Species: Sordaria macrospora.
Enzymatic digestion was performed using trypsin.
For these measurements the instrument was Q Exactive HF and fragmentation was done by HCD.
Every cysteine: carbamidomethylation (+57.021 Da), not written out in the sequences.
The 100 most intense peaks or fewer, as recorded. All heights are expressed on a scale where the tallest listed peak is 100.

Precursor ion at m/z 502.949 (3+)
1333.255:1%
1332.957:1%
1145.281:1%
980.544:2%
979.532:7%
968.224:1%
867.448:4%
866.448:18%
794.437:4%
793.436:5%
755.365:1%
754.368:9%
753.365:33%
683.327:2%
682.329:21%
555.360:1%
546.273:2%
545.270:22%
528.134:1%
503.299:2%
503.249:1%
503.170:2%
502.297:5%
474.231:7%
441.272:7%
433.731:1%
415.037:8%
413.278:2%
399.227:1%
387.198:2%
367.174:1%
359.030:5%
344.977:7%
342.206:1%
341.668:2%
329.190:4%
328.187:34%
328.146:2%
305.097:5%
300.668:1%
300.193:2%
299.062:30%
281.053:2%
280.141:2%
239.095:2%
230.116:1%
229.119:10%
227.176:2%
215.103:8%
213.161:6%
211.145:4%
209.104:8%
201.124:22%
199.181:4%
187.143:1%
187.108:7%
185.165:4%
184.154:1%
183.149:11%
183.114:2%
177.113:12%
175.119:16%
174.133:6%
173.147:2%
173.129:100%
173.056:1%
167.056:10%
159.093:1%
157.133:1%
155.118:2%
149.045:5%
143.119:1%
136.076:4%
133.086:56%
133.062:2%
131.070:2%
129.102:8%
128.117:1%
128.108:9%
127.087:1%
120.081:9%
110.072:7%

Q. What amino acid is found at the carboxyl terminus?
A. That is arginine (R).

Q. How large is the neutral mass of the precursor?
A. 1505.825 Da, calculated as (m/z − 1.00728) × 3.

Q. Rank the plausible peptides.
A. TVLDVLIAHASPDR
Probability correct: 99%

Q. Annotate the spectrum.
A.
175.12 → y(1)+
387.20 → y(3)+
474.23 → y(4)+
545.27 → y(5)+
682.33 → y(6)+
341.67 → y(6)++
753.37 → y(7)+
866.45 → y(8)+
433.73 → y(8)++
979.53 → y(9)+
201.12 → b(2)+
183.11 → b(2)-H2O+
173.13 → a(2)+
185.17 → int. VL-CO
187.11 → int. DV-CO
199.18 → int. LI-CO
209.10 → int. AH
213.16 → int. VL
215.10 → int. DV
227.18 → int. LI
229.12 → int. LD
280.14 → int. AHA
328.19 → int. VLD
367.17 → int. AHAS
441.27 → int. LDVL
110.07 → imm(H)
174.13 → a(2)+ iso1
329.19 → int. VLD iso1
546.27 → y(5)+ iso1
683.33 → y(6)+ iso1
754.37 → y(7)+ iso1
755.37 → y(7)+ iso2
867.45 → y(8)+ iso1
980.54 → y(9)+ iso1

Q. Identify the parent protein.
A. Amidohydrolase 3 domain-containing protein (SMACR_01410, A0A8S8ZXU6), residues 372 to 385.